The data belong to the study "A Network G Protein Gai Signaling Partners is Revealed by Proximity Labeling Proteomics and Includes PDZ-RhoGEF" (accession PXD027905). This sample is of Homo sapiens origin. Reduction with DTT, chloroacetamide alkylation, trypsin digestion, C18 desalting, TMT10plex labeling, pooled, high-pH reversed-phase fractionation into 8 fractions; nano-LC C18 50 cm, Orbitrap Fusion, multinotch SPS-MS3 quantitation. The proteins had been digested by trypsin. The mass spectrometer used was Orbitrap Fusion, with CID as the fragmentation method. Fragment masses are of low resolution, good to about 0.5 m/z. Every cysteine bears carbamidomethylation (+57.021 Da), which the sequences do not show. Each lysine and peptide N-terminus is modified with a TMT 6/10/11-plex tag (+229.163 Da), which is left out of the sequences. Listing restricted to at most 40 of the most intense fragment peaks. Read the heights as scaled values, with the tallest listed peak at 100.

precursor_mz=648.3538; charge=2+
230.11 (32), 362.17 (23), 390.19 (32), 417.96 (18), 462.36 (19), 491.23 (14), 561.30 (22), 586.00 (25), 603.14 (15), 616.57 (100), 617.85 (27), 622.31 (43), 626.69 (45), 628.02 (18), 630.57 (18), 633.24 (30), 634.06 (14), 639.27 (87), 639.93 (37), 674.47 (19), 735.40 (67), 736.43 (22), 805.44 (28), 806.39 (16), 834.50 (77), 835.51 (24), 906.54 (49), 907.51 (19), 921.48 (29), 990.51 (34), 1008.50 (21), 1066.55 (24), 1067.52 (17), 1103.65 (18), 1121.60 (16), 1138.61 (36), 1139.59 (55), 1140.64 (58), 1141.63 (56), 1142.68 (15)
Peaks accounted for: 462.36 [y4]; 561.30 [y5]; 674.47 [y6]; 805.44 [y7]; 906.54 [y8]; 390.19 [b1]; 491.23 [b2]; 622.31 [b3]; 735.40 [b4]; 834.50 [b5]; 921.48 [b6]; 1008.50 [b7]; 1121.60 [b8]; 990.51 [b7-H2O]; 1103.65 [b8-H2O]; 362.17 [a1]; 639.27 [parent-H2O²⁺]; 736.43 [b4 M+1]; 806.39 [y7 M+1]; 835.51 [b5 M+1]; 907.51 [y8 M+1]
Top hit: CTMLVSSLR, probability 0.99
Mods: only the fixed ones; Elemental formula: C51[13C]4H99N14[15N]O16S2; Monoisotopic mass: 1294.6940 Da; Precursor error: -0.7 ppm; Explained intensity: 51%; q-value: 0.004; Protein: Pyruvate carboxylase, mitochondrial (PC, P11498); Taxon: Homo sapiens; Precursor neutral mass: 1294.693 Da; Order not fixed by the main ion series: none